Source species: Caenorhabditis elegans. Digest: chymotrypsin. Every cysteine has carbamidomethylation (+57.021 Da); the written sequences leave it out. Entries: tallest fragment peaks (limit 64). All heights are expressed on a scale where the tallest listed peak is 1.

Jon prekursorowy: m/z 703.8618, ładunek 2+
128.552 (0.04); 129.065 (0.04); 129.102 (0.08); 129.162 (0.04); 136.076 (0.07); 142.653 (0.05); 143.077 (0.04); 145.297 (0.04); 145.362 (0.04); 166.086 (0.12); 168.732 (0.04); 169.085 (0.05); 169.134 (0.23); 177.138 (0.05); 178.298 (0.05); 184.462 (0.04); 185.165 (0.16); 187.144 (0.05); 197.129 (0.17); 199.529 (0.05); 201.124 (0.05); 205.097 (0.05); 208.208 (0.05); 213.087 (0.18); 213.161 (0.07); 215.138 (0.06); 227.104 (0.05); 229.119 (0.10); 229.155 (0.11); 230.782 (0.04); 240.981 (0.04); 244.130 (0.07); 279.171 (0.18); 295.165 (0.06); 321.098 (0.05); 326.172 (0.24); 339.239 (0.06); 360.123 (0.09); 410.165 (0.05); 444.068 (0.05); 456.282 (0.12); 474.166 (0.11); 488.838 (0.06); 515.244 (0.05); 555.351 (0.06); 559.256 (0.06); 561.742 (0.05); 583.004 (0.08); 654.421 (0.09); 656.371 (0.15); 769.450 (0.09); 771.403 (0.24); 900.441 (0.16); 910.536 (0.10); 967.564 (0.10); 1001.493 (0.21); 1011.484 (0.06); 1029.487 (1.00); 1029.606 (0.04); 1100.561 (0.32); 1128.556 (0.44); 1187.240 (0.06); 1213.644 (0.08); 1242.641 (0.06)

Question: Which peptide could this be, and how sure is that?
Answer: LRTLGDDEEVLF
Chance of being right: 0.98

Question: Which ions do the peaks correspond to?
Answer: 166.086 = y1 | 279.171 = y2 | 656.371 = b6 | 771.403 = b7 | 900.441 = b8 | 1029.487 = b9 | 515.244 = b9^2 | 1128.556 = b10 | 1011.484 = b9-18 | 1001.493 = a9 | 1100.561 = a10

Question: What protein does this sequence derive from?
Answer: CSD domain-containing protein (cey-2, P91306), residues 108 to 119.

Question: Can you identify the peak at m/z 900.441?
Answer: Identity of m/z 900.441: b8 - the first 8 residues (LRTLGDDE), charge 1+.

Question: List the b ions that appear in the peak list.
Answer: b6, b7, b8, b9 and b10.

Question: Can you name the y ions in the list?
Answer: y1 and y2.